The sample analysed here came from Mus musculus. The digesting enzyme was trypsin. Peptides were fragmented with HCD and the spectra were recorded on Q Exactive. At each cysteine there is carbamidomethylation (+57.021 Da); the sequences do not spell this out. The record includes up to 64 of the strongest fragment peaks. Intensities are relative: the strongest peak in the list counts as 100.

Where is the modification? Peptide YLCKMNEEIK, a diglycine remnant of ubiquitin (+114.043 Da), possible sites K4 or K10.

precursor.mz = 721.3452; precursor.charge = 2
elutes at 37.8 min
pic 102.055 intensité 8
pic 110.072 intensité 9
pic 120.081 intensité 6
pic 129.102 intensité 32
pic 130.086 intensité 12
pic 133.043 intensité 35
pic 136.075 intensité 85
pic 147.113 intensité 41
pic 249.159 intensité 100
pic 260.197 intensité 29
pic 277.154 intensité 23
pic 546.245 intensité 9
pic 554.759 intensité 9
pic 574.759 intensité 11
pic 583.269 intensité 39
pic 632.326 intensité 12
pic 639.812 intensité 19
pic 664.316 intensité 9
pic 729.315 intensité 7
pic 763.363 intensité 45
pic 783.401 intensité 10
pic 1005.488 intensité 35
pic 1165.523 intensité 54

There is a fit between y1 at 147.113, y2 at 260.197 and y6 at 763.363 and K4, and none between y1 at 147.113, y2 at 260.197 and y6 at 763.363 and K10. Site: K4. Peptide: YLCK(gg)MNEEIK.

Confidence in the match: 99%
Peaks accounted for: Imm-E at 102.055, y1-H2O at 129.102, y1-NH3 at 130.086, Imm-C(cam) at 133.043, Imm-Y at 136.075, y1 at 147.113, a2 at 249.159, y2 at 260.197, b2 at 277.154, y8-NH3++ at 574.759, y8++ at 583.269, y5 at 632.326, y9++ at 639.812, y6 at 763.363, y8 at 1165.523